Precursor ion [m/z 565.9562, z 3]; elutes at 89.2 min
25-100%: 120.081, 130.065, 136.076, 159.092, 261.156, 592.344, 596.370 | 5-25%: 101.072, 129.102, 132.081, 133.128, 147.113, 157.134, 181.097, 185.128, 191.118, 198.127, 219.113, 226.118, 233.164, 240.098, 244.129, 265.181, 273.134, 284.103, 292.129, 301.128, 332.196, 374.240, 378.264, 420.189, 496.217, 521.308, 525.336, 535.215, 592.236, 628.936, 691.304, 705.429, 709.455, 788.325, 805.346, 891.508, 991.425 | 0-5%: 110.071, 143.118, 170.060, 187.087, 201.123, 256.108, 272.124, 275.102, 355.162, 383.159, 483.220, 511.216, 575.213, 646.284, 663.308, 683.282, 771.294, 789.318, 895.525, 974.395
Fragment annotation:
m/z 147.11: y1
m/z 261.16: y2
m/z 374.24: y3
m/z 521.31: y4
m/z 592.34: y5
m/z 705.43: y6
m/z 891.51: y7
m/z 292.13: b2
m/z 420.19: b3
m/z 535.22: b4
m/z 592.24: b5
m/z 691.30: b6
m/z 805.35: b7
m/z 991.43: b8
m/z 129.10: y1-18
m/z 244.13: y2-17
m/z 275.10: b2-17
m/z 575.21: b5-17
m/z 788.33: b7-17
m/z 974.40: b8-17
m/z 663.31: a6
m/z 157.13: int(LA-28)
m/z 185.13: int(LA)
m/z 191.12: int(AF-28)
m/z 219.11: int(AF)
m/z 272.12: int(DGV)
m/z 273.13: int(NW-28)
m/z 301.13: int(NW)
m/z 332.20: int(LAF)
m/z 101.07: immonium Q
m/z 120.08: immonium F
m/z 136.08: immonium Y
m/z 159.09: immonium W
Best hit: YQQDGVNWLAFLNK
Assignment confidence: near certain, 99%
Modifications: none
Elemental formula: C79H114N20O22
Precursor mass error: +3.0 ppm
Bonds covered: 12 of 13
Protein match: TATA-binding protein-associated factor 172 (BTAF1, O14981)
Position in protein: 1269-1282
Measured neutral mass: 1694.847 Da

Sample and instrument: The sample was obtained from Homo sapiens. Conditions of this sample: extract: whole proteome; method: triplex SILAC (light/medium/heavy), basic reversed-phase fractionation, Q Exactive; silac mix: light DMSO, medium lenalidomide 1 uM, heavy lenalidomide 10 uM; fraction: 02. Proteolysis was carried out with trypsin. Fragment ions were generated by HCD.